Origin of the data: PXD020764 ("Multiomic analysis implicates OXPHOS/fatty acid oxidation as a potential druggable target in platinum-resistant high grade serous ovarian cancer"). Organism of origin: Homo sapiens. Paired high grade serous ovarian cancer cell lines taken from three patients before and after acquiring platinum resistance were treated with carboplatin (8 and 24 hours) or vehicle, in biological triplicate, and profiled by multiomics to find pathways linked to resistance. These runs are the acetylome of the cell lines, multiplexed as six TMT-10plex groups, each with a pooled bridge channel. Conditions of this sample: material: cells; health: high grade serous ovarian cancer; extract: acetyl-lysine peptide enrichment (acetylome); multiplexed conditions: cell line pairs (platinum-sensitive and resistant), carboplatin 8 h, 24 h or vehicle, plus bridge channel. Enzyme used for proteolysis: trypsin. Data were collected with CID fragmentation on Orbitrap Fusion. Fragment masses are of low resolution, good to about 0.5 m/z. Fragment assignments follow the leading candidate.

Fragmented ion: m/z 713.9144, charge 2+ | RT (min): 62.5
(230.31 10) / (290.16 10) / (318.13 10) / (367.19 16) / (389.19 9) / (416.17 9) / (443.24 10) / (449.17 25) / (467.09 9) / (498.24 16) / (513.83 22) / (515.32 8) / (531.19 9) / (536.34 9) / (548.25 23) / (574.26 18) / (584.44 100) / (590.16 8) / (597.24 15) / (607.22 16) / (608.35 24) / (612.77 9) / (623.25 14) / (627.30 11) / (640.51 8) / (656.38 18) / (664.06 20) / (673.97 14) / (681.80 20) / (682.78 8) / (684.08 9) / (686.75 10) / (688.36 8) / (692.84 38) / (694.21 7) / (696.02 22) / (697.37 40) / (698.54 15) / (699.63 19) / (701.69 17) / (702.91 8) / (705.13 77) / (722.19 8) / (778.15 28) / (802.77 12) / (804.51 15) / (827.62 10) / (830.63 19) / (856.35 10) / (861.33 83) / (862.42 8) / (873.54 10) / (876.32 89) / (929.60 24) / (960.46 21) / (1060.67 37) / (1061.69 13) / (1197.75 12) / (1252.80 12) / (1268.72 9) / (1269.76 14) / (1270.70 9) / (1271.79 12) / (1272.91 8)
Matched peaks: y5 (699.63) | y6 (830.63) | y7 (929.60) | y8 (1060.67) | b1 (367.19) | b2 (498.24) | b3 (597.24) | b5 (856.35) | b8 (1252.80) | precursor-H2O(2+) (705.13) | y8 isotope (1061.69)
Assignment: [+229.1629]-HMVMQK[+42.0106]LLR
P(correct): 0.99
Molecular formula: C60[13C]4H112N17[15N]O14S2
Intensity explained: 21%
Protein's organism: Homo sapiens
Order taken from the database: K6-L8